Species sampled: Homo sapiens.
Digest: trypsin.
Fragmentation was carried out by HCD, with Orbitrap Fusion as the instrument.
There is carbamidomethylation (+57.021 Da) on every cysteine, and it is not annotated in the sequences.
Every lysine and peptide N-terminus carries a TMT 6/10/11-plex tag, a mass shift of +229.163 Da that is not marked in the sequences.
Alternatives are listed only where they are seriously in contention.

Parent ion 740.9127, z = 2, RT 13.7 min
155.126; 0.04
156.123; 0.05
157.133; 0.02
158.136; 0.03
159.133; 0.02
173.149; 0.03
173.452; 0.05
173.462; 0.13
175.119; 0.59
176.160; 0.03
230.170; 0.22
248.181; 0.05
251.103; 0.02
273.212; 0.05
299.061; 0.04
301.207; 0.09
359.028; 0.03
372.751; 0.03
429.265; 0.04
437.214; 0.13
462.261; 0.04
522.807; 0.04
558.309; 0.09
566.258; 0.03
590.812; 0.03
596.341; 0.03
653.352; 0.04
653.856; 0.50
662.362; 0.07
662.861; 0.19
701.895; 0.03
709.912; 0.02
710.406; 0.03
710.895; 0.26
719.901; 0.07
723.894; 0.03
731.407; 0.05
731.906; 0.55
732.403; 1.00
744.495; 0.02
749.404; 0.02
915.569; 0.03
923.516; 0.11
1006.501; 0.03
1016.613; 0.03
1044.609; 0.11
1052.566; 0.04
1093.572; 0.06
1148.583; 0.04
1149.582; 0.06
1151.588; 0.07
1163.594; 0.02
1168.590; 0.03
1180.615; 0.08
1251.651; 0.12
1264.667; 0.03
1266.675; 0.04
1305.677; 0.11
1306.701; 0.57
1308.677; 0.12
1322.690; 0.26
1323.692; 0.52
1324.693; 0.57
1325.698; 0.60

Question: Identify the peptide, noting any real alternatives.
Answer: AQEKEFDR (0.99)

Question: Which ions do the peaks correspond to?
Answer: 732.403 = parent-NH3++; 175.119 = y1; 1306.701 = b7; 731.906 = parent-H2O++; 653.856 = b7++; 230.170 = tag ion; 437.214 = y3; 1044.609 = b5; 923.516 = y5; 558.309 = b3; 301.207 = b1; 1180.615 = y7; 273.212 = a1; 462.261 = y5++; 1052.566 = y6; 429.265 = b2; 522.807 = b5++; 590.812 = y7++; 1016.613 = a5; 915.569 = b4; 596.341 = b6++; 566.258 = y4; 1163.594 = y7-NH3; 749.404 = internal KEFD

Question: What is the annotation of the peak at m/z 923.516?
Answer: m/z 923.516 = y5; the last 5 residues (KEFDR), charge 1+.